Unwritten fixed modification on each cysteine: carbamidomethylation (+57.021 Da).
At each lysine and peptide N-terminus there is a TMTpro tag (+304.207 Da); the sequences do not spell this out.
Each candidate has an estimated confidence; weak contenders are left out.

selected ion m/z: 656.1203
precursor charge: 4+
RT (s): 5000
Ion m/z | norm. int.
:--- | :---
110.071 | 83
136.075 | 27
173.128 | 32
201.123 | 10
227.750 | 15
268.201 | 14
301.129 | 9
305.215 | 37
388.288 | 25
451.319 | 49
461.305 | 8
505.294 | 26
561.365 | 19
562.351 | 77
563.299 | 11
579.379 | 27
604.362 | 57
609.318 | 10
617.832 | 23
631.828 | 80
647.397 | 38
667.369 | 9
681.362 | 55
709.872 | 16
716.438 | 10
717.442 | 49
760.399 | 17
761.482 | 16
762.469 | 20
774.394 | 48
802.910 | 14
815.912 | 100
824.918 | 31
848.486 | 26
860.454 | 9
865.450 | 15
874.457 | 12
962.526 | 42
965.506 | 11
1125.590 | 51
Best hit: AEVIMNYHVGETVLS[Dehydrated]LQK (confidence 0.60) / AEVIMNYHVGET[Dehydrated]VLSLQK (confidence 0.30)
The peaks do not settle the modification site.
Neutral mass: 2620.452 Da
Fragment assignments (first sequence): 110.071 imm H, 136.075 imm Y, 173.128 int(TV-CO), 201.123 int(TV), 301.129 int(YH), 305.215 cleaved tag, 451.319 y1, 505.294 b2, 561.365 y2-H2O, 562.351 y2-NH3, 579.379 y2, 604.362 b3, 631.828 b8++, 681.362 b9++, 709.872 b10++, 717.442 b4, 761.482 y4, 774.394 b11++, 815.912 b12-H2O++, 824.918 b12++, 848.486 b5, 865.450 b13-H2O++, 874.457 b13++, 962.526 b6, 965.506 b15++, 1125.590 b7

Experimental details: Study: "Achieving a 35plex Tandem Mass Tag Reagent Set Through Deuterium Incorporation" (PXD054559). The sample derives from Homo sapiens. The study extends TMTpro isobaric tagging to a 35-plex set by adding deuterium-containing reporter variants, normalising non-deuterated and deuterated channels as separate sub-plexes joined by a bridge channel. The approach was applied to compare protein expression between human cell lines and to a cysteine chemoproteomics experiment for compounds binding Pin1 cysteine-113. Sample conditions: material: cells. Digestion protease: trypsin. The technique used to fragment the peptides was HCD.